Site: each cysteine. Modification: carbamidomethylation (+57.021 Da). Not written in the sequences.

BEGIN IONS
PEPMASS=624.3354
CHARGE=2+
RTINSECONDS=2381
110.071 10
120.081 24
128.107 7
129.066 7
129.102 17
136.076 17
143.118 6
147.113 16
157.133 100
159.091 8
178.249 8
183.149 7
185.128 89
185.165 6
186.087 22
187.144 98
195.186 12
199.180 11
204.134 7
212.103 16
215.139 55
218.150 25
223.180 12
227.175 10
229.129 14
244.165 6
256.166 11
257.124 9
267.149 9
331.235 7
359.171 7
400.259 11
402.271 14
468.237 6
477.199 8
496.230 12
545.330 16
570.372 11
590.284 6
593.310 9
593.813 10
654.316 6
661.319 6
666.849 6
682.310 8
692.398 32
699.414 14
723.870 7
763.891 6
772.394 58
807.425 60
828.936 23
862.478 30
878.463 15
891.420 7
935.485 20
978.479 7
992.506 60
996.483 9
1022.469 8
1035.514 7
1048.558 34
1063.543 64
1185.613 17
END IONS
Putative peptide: ALAGGADFE(me)AIAK
ID confidence: probable, 90%
Mods: methylation on E9
Formula: C56H90N14O18
Intensity explained: 49%
Bond coverage: 11 of 12
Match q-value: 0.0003
Observed mass: 1246.656 Da
Fragment assignments: 120.081 (immonium F) | 129.066 (int(AG)) | 129.102 (y1-H2O) | 147.113 (y1) | 157.133 (a2) | 185.128 (b2) | 186.087 (int(AGG)) | 218.150 (y2) | 256.166 (b3) | 257.124 (int(AGGA)) | 331.235 (y3) | 402.271 (y4) | 477.199 (int(ADFE(me))) | 545.330 (y5) | 692.398 (y6) | 807.425 (y7) | 878.463 (y8) | 935.485 (y9) | 992.506 (y10) | 1063.543 (y11)

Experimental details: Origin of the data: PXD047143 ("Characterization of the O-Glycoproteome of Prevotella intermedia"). The analysed material came from Prevotella intermedia ATCC 25611 = DSM 20706. The sample: strain: ATCC 25611. For digestion, trypsin was used. The measurements were made on Orbitrap Fusion Lumos.